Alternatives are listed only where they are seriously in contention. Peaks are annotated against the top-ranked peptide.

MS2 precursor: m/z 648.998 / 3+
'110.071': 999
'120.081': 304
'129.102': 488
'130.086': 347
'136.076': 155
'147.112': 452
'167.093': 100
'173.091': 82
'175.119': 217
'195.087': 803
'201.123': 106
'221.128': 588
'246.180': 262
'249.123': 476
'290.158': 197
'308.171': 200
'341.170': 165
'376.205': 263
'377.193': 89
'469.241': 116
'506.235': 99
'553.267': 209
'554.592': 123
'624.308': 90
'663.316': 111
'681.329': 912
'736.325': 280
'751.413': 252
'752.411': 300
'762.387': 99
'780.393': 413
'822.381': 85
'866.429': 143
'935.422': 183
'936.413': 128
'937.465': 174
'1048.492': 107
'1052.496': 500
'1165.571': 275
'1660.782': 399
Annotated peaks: no ion series assigned
Rank 1: unassigned

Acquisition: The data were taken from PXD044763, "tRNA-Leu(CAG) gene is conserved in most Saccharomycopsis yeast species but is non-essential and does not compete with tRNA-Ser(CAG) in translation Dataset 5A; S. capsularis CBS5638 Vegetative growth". Material from Saccharomycopsis capsularis was analysed. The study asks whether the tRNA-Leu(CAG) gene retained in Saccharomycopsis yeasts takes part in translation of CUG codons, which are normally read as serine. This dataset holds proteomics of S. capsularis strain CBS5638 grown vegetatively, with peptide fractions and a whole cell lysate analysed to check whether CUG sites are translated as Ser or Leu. Recorded for this sample: strain: CBS5638; material: cells; time: 3 days (vegetative growth); medium: YPD agar. Proteolysis: trypsin. Spectra from Q Exactive. Note that fragments of known charge are reported as if singly charged.